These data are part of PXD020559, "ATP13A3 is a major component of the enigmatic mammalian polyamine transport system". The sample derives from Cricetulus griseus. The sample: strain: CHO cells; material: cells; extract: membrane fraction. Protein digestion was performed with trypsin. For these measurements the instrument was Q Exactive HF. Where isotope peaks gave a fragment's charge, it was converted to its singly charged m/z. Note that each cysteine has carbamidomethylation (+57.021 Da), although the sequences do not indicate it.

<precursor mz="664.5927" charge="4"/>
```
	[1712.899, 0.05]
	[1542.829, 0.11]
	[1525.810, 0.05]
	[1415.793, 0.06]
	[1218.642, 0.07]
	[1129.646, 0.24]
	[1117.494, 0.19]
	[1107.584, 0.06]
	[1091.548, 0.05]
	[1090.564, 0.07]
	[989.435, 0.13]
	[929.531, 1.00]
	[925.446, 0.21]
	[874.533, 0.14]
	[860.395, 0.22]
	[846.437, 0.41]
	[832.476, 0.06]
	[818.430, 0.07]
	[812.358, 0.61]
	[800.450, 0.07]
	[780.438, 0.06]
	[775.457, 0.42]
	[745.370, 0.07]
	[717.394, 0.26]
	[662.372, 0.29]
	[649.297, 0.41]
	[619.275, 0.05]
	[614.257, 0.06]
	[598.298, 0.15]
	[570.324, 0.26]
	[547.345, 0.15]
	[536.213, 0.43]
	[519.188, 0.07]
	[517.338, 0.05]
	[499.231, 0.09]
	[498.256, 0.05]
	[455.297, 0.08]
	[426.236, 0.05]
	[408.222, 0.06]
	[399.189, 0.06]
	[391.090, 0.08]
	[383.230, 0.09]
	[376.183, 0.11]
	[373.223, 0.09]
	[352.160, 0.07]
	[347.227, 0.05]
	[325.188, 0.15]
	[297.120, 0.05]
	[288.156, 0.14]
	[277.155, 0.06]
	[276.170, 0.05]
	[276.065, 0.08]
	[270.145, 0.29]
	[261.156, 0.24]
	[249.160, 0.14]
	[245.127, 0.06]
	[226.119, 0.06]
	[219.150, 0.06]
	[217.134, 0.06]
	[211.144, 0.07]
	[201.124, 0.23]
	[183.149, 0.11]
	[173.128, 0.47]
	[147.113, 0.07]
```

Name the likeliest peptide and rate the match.
KVNIDFEPFKPINTSLYLCDNK
Confidence: high

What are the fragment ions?
y1 (147.113); y2 (261.156); y3 (376.183); y4 (536.213); y5 (649.297); y6 (812.358); y7 (925.446); b4 (455.297); b5 (570.324); b6 (717.394); b7 (846.437); b9 (1090.564); b10 (1218.642); b13 (1542.829); y4-NH3 (519.188); b2-NH3 (211.144); b3-NH3 (325.188); b4-H2O(2+) (219.150); b5-NH3(2+) (277.155); b13-NH3 (1525.810); int PFK (373.223); int PINT (426.236)

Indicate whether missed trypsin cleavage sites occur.
Missed after K1; count 1.

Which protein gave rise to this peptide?
Eukaryotic peptide chain release factor subunit 1 (Etf1, A0A9J7FC62), residues 109 to 130; the same sequence is also encoded elsewhere (other genes: 2).